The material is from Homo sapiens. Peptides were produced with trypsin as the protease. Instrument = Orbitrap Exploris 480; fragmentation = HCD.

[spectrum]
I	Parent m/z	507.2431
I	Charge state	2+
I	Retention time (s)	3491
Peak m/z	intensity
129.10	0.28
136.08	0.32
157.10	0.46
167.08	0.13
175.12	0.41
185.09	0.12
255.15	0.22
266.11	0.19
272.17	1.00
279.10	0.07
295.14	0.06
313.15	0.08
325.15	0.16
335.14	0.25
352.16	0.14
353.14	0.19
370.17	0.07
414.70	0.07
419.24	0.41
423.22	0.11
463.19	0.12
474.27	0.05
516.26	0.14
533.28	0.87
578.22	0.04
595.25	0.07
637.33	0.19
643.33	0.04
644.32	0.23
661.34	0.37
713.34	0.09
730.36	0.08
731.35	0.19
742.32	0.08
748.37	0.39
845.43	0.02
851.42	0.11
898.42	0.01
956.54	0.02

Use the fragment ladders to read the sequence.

With a charge of 2+, the precursor at m/z 507.2431 amounts to 1012.472 Da as a neutral molecule.

Series: y; read from: C-terminus; start: water plus a proton (19.018):
y1 175.12: +156.10 = R
y2 272.17: +97.05 = P
y3 419.24: +147.07 = F
y4 533.28: +114.04 = N
y5 661.34: +128.06 = Q
y6 748.37: +87.03 = S
y7 845.43: +97.06 = P
What remains between the final y ion and the whole peptide (MH+)? 168.05 = residues left unassigned

From a start of one proton (1.007), the b ions read from the N-terminal end:
b? 266.11: +265.10 = possibly H + Q (order not shown)
b? 353.14: +87.03 = S
b? 595.25: +242.11 = possibly E + L/I, or N + Q (order not shown)
b? 742.32: +147.07 = F
Delta (MH+ - H2O - last b): 253.15 = possibly P + R (order not shown)

Putting the steps together: [168.05]PSQNFPR. This is not a full sequence.

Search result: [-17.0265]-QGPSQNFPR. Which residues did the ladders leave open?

168.05: [-17.0265]-QG, 168.053 by calculation
The whole peptide comes to 1012.473 Da, against 1012.472 measured.

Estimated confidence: firm
Fragment matches:
ion	m/z
int. PS-CO	157.10
int. PS-H2O	167.08
y1	175.12
int. PS	185.09
y2-NH3	255.15
b3	266.11
y2	272.17
int. PSQ-H2O	295.14
int. PSQ	313.15
a4	325.15
b4-H2O	335.14
b4	353.14
int. GPSQ	370.17
y7-NH3++	414.70
y3	419.24
y7++	423.22
b5-H2O	463.19
y4-NH3	516.26
y4	533.28
b6-NH3	578.22
b6	595.25
y5-NH3	644.32
y5	661.34
y6-H2O	730.36
y6-NH3	731.35
b7	742.32
y6	748.37
y7	845.43